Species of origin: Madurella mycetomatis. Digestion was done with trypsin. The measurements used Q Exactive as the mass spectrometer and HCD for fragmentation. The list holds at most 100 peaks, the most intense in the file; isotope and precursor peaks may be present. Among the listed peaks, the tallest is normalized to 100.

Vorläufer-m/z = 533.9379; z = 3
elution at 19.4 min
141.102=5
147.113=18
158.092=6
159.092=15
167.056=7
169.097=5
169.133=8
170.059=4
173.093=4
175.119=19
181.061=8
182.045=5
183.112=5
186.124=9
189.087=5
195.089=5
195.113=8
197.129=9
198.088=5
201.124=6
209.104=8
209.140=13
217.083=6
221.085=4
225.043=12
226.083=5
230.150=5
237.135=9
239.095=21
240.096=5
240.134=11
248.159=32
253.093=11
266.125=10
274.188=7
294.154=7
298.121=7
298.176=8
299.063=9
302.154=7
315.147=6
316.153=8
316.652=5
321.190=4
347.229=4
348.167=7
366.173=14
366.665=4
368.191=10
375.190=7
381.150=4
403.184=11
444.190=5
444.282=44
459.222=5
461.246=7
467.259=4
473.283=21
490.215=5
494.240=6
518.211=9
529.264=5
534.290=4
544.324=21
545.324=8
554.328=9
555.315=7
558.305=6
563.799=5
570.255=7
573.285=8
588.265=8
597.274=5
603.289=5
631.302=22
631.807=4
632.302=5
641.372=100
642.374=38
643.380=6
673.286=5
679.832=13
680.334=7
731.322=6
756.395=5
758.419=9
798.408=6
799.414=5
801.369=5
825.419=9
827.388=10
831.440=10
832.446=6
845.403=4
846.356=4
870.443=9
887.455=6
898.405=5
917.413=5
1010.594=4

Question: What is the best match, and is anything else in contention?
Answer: IDHAGHVNDPAAQVR
Match probability: 0.99

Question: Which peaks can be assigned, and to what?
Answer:
158.092: y1-NH3
175.119: y1
201.124: a2
240.134: int PAA
266.125: int HAG
274.188: y2
294.154: int GHV
316.153: b6^2
316.652: b6^2 isotope
321.190: y6^2
348.167: b3-H2O
366.173: b3
368.191: int PAAQ
381.150: int DHAG
403.184: int HAGH
467.259: int PAAQV
473.283: y4
494.240: b5
544.324: y5
545.324: y5 isotope
573.285: y11-H2O^2
631.302: b6
632.302: b6 isotope
641.372: y6
642.374: y6 isotope
643.380: y6 2nd isotope
756.395: y7
827.388: b8-NH3
870.443: y8

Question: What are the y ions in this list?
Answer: y1, y2, y4, y5, y6, y7 and y8.

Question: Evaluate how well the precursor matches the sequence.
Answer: The deviation from the calculated m/z of 533.9377 is +0.3 ppm.